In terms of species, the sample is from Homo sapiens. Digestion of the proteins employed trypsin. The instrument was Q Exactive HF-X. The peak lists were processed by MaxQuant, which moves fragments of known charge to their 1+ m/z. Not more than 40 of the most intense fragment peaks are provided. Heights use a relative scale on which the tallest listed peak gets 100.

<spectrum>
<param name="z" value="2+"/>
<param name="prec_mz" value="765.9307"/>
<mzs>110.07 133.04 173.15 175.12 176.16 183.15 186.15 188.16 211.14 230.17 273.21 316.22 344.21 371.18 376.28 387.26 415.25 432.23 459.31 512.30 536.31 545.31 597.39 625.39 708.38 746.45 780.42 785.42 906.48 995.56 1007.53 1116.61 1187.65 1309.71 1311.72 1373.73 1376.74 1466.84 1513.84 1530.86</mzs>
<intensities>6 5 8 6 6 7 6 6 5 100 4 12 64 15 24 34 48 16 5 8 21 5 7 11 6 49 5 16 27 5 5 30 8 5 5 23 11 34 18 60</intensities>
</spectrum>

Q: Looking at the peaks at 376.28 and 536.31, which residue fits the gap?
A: Here the gap is 160.03, a match for cysteine (C) with carbamidomethylation with its residue mass of 160.03.

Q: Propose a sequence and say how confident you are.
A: [+229.1629]-NAPIC[+57.0215]PLC[+57.0215]K[+229.1629], confident

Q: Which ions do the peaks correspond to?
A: 133.04 = imm(C(cam)); 183.15 = PI-CO internal; 211.14 = PI internal; 230.17 = intact tag; 316.22 = a1; 344.21 = b1; 371.18 = PIC[+57.0215] internal; 376.28 = y1; 387.26 = a2; 415.25 = b2; 512.30 = b3; 536.31 = y2; 597.39 = a4; 625.39 = b4; 746.45 = y4; 785.42 = b5; 906.48 = y5; 995.56 = b7; 1116.61 = y7; 1187.65 = y8; 1530.86 = prec

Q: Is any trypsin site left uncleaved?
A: It has none.

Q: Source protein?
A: Zinc finger C4H2 domain-containing protein (ZC4H2, Q9NQZ6), residues 199 to 207.